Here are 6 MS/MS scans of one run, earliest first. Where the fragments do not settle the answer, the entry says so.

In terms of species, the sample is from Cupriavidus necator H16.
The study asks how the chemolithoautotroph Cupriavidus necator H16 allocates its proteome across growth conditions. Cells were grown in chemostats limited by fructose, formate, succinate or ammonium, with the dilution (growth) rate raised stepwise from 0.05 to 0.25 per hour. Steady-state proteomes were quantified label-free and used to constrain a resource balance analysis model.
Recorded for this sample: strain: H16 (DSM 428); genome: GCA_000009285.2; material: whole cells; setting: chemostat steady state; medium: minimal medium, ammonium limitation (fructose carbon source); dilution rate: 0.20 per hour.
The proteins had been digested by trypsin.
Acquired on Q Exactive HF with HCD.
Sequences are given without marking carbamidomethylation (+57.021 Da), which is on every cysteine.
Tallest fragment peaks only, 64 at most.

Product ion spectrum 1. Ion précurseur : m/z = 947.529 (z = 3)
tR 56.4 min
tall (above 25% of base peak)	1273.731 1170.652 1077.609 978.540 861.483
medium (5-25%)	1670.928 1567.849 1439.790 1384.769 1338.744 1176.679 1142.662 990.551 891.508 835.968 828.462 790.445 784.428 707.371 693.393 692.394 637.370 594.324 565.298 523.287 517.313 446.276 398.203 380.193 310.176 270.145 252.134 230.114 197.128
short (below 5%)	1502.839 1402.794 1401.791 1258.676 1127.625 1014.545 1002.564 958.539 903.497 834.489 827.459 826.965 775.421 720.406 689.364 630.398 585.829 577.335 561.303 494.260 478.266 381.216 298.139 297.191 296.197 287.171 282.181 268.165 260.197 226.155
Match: APKPEAPVAPP[Oxidation]VPATQPVVSGGFIAWLK
Match confidence: favoured
Could also be: APKPEAPVAP[Oxidation]PVPATQPVVSGGFIAWLK - outside chance
The site of the modification is ambiguous.
Precursor neutral mass: 2839.565 Da
Assignments (best match):
| m/z | ion |
|---|---|
| 197.128 | internal PV |
| 226.155 | internal PK |
| 230.114 | internal TQ |
| 252.134 | internal PAT-H2O |
| 260.197 | y2+ |
| 268.165 | internal APV |
| 270.145 | internal PAT |
| 296.197 | internal PVV |
| 297.191 | b3+ |
| 298.139 | internal PEA |
| 310.176 | internal PP[Oxidation]V |
| 381.216 | internal VAPP[Oxidation] |
| 398.203 | internal PATQ |
| 446.276 | y3+ |
| 478.266 | internal PVAPP[Oxidation] |
| 494.260 | internal PEAPV |
| 517.313 | y4+ |
| 523.287 | b5+ |
| 565.298 | internal PEAPVA |
| 577.335 | internal PVAPP[Oxidation]V |
| 585.829 | b12++ |
| 594.324 | b6+ |
| 630.398 | y5+ |
| 637.370 | y12++ |
| 692.394 | y13-H2O++ |
| 775.421 | b16-H2O++ |
| 784.428 | b16++ |
| 790.445 | b8+ |
| 826.965 | y16-H2O++ |
| 827.459 | y16-NH3++ |
| 834.489 | y7+ |
| 835.968 | y16++ |
| 861.483 | b9+ |
| 891.508 | y8+ |
| 958.539 | b10+ |
| 978.540 | y9+ |
| 990.551 | y19++ |
| 1077.609 | y10+ |
| 1142.662 | a12+ |
| 1170.652 | b12+ |
| 1176.679 | y11+ |
| 1273.731 | y12+ |
| 1338.744 | b14+ |
| 1384.769 | y13-NH3+ |
| 1401.791 | y13+ |
| 1402.794 | y13+ 13C |
| 1439.790 | b15+ |
| 1502.839 | y14+ |
| 1567.849 | b16+ |
| 1670.928 | y16+ |

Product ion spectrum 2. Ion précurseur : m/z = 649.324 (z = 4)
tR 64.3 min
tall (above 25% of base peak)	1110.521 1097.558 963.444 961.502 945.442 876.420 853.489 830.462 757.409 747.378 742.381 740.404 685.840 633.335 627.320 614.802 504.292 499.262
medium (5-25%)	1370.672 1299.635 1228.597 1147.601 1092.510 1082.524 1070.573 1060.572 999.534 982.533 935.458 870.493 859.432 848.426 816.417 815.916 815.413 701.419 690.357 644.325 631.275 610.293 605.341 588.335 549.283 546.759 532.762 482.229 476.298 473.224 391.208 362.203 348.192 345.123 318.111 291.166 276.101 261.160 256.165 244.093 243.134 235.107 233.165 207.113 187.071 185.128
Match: RFSLEGGESFIAAMDELIQHAGSK at M+1
Match confidence: secure
Backbone bonds with an ion: 19 of 23
Precursor neutral mass: 2593.267 Da (M+1 peak)
Assignments:
| m/z | ion |
|---|---|
| 185.128 | internal IA |
| 187.071 | internal EG |
| 207.113 | internal FS-CO |
| 233.165 | internal FI-CO |
| 235.107 | internal FS |
| 243.134 | internal LE |
| 244.093 | internal EGG |
| 256.165 | internal IAA |
| 261.160 | internal FI |
| 291.166 | y3+ |
| 318.111 | internal AMD |
| 348.192 | internal FSL |
| 362.203 | y4+ |
| 391.208 | b3+ |
| 473.224 | b9-H2O++ |
| 476.298 | a4+ |
| 482.229 | b9++ |
| 499.262 | y5+ |
| 504.292 | b4+ |
| 546.759 | b10-H2O++ |
| 549.283 | y10++ |
| 605.341 | a5+ |
| 610.293 | y6-NH3+ |
| 614.802 | y11++ |
| 627.320 | y6+ |
| 633.335 | b5+ |
| 685.840 | y13++ |
| 690.357 | b6+ |
| 740.404 | y7+ |
| 742.381 | y14++ |
| 747.378 | b7+ |
| 815.916 | y15++ |
| 816.417 | y15++ 13C |
| 848.426 | a8+ |
| 853.489 | y8+ |
| 859.432 | y16++ |
| 876.420 | b8+ |
| 935.458 | a9+ |
| 945.442 | b9-H2O+ |
| 963.444 | b9+ |
| 982.533 | y9+ |
| 1082.524 | a10+ |
| 1092.510 | b10-H2O+ |
| 1097.558 | y10+ |
| 1110.521 | b10+ |
| 1228.597 | y11+ |
| 1299.635 | y12+ |
| 1370.672 | y13+ |

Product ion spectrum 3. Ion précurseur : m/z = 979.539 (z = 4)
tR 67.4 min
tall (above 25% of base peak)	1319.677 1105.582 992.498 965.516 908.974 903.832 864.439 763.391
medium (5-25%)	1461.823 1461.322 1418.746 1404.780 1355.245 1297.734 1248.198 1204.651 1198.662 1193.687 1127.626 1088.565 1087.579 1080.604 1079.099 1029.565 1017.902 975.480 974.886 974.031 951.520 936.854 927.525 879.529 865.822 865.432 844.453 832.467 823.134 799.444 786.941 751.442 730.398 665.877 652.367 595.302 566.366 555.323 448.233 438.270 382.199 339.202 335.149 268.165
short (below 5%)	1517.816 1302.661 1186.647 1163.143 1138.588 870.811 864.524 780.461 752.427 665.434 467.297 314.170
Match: REIGVPVLTDIHEIDEIKPVAAVVDVLQTPAFLCR at M+2
Match confidence: secure
Backbone bonds with an ion: 25 of 34
Precursor neutral mass: 3914.127 Da (M+2 peak)
Assignments:
| m/z | ion |
|---|---|
| 268.165 | internal PVA |
| 314.170 | internal VVD |
| 335.149 | y2+ |
| 339.202 | internal PVAA |
| 382.199 | y6++ |
| 438.270 | internal PVAAV |
| 448.233 | y3+ |
| 555.323 | b5+ |
| 595.302 | y4+ |
| 665.877 | b12++ |
| 730.398 | b13++ |
| 751.442 | b7+ |
| 763.391 | y6+ |
| 786.941 | b14++ |
| 799.444 | b22+++ |
| 832.467 | b23+++ |
| 844.453 | b15++ |
| 864.439 | y7+ |
| 864.524 | b8+ |
| 903.832 | b25+++ |
| 908.974 | b16++ |
| 936.854 | b26+++ |
| 965.516 | b17++ |
| 975.480 | y8-NH3+ |
| 992.498 | y8+ |
| 1029.565 | b18++ |
| 1080.604 | b10+ |
| 1087.579 | y9-H2O+ |
| 1088.565 | y9-NH3+ |
| 1105.582 | y9+ |
| 1127.626 | b20++ |
| 1163.143 | b21++ |
| 1186.647 | y10-H2O+ |
| 1193.687 | b11+ |
| 1198.662 | b22++ |
| 1204.651 | y10+ |
| 1248.198 | b23++ |
| 1297.734 | b24++ |
| 1302.661 | y11-NH3+ |
| 1319.677 | y11+ |
| 1355.245 | b25++ |
| 1404.780 | b26++ |
| 1418.746 | y12+ |
| 1461.322 | b27++ |
| 1461.823 | b27++ 13C |
| 1517.816 | y13+ |

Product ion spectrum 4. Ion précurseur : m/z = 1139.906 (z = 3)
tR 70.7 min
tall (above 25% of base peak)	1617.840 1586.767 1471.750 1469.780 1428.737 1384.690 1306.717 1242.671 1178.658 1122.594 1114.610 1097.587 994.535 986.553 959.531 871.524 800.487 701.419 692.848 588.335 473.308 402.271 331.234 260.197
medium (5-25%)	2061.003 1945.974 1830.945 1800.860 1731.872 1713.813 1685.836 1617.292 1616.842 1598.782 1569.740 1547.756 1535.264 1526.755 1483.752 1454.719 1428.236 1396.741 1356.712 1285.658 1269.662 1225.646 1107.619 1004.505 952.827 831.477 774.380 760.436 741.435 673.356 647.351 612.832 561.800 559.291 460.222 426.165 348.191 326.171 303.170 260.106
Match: AIYPEVIAHLAQYFDVDDNQQDAVLDAAALK at M+1
Match confidence: secure
Backbone bonds with an ion: 23 of 30
Precursor neutral mass: 3416.696 Da (M+1 peak)
Assignments:
| m/z | ion |
|---|---|
| 260.197 | y2+ |
| 326.171 | internal PEV |
| 331.234 | y3+ |
| 348.191 | b3+ |
| 402.271 | y4+ |
| 426.165 | internal YFD |
| 473.308 | y5+ |
| 588.335 | y6+ |
| 612.832 | y12-H2O++ |
| 647.351 | internal PEVIAH |
| 673.356 | b6+ |
| 701.419 | y7+ |
| 800.487 | y8+ |
| 871.524 | y9+ |
| 986.553 | y10+ |
| 994.535 | b9+ |
| 1097.587 | y11-NH3+ |
| 1107.619 | b10+ |
| 1114.610 | y11+ |
| 1178.658 | b11+ |
| 1225.646 | y12-NH3+ |
| 1242.671 | y12+ |
| 1306.717 | b12+ |
| 1356.712 | y13+ |
| 1454.719 | y14-NH3+ |
| 1469.780 | b13+ |
| 1471.750 | y14+ |
| 1526.755 | y28-NH3++ |
| 1535.264 | y28++ |
| 1569.740 | y15-NH3+ |
| 1586.767 | y15+ |
| 1616.842 | b14+ |
| 1617.840 | b14+ 13C |
| 1685.836 | y16+ |
| 1731.872 | b15+ |
| 1800.860 | y17+ |
| 1830.945 | b16+ |
| 1945.974 | b17+ |
| 2061.003 | b18+ |

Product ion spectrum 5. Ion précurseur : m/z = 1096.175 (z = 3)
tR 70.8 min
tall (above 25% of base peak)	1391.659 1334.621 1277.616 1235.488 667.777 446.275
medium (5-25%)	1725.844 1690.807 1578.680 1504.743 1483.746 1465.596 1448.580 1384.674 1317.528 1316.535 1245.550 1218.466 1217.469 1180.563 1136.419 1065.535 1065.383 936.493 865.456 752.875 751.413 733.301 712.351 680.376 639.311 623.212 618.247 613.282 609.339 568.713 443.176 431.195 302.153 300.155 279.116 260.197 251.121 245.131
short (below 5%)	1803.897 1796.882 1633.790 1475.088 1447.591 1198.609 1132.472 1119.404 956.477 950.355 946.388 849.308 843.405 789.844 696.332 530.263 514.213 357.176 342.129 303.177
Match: MFNDDPETDAVVM[Oxidation]IGEIGGPDEANAAYWIK at M+2
Match confidence: probable
Backbone bonds with an ion: 22 of 29
Precursor neutral mass: 3285.503 Da (M+2 peak)
Assignments:
| m/z | ion |
|---|---|
| 251.121 | a2+ |
| 260.197 | y2+ |
| 279.116 | b2+ |
| 300.155 | internal IGE |
| 342.129 | internal DPE |
| 357.176 | internal GEIG |
| 443.176 | internal DPET |
| 446.275 | y3+ |
| 514.213 | internal PETDA |
| 609.339 | y4+ |
| 613.282 | internal PETDAV |
| 623.212 | b5+ |
| 639.311 | y11++ |
| 680.376 | y5+ |
| 696.332 | y13++ |
| 751.413 | y6+ |
| 752.875 | y14++ |
| 849.308 | b7+ |
| 865.456 | y7+ |
| 936.493 | y8+ |
| 950.355 | b8+ |
| 1065.383 | b9+ |
| 1065.535 | y9+ |
| 1136.419 | b10+ |
| 1180.563 | y10+ |
| 1217.469 | b11-H2O+ |
| 1218.466 | b11-NH3+ |
| 1235.488 | b11+ |
| 1277.616 | y11+ |
| 1316.535 | b12-H2O+ |
| 1317.528 | b12-NH3+ |
| 1391.659 | y13+ |
| 1504.743 | y14+ |
| 1633.790 | y15+ |
| 1690.807 | y16+ |
| 1803.897 | y17+ |

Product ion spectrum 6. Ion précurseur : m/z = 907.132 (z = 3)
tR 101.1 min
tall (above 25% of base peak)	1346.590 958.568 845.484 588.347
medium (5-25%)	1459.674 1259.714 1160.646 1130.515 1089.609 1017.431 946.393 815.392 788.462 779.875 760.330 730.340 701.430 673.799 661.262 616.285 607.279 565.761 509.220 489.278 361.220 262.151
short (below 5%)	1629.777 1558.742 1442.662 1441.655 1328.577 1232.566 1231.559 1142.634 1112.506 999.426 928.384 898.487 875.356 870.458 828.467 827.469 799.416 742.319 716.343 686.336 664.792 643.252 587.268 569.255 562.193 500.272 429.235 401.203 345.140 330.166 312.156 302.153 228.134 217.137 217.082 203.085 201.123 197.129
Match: ASGEGCVVDAAITDIVAMLGSLVQVSR at M+1
Match confidence: secure
Backbone bonds with an ion: 21 of 26
Precursor neutral mass: 2718.374 Da (M+1 peak)
Assignments:
| m/z | ion |
|---|---|
| 201.123 | internal SL |
| 203.085 | internal AM |
| 217.082 | internal TD |
| 228.134 | internal VQ |
| 262.151 | y2+ |
| 302.153 | internal VAM |
| 312.156 | internal ITD-H2O |
| 330.166 | internal ITD |
| 345.140 | b4+ |
| 361.220 | y3+ |
| 401.203 | internal AITD |
| 429.235 | internal TDIV |
| 489.278 | y4+ |
| 562.193 | b6+ |
| 588.347 | y5+ |
| 643.252 | b7-H2O+ |
| 661.262 | b7+ |
| 701.430 | y6+ |
| 742.319 | b8-H2O+ |
| 760.330 | b8+ |
| 788.462 | y7+ |
| 827.469 | y8-H2O+ |
| 828.467 | y8-H2O+ 13C |
| 845.484 | y8+ |
| 875.356 | b9+ |
| 928.384 | b10-H2O+ |
| 946.393 | b10+ |
| 958.568 | y9+ |
| 999.426 | b11-H2O+ |
| 1017.431 | b11+ |
| 1089.609 | y10+ |
| 1112.506 | b12-H2O+ |
| 1130.515 | b12+ |
| 1142.634 | y11-H2O+ |
| 1160.646 | y11+ |
| 1231.559 | b13+ |
| 1232.566 | b13+ 13C |
| 1259.714 | y12+ |
| 1328.577 | b14-H2O+ |
| 1346.590 | b14+ |
| 1441.655 | b15-H2O+ |
| 1442.662 | b15-H2O+ 13C |
| 1459.674 | b15+ |
| 1558.742 | b16+ |
| 1629.777 | b17+ |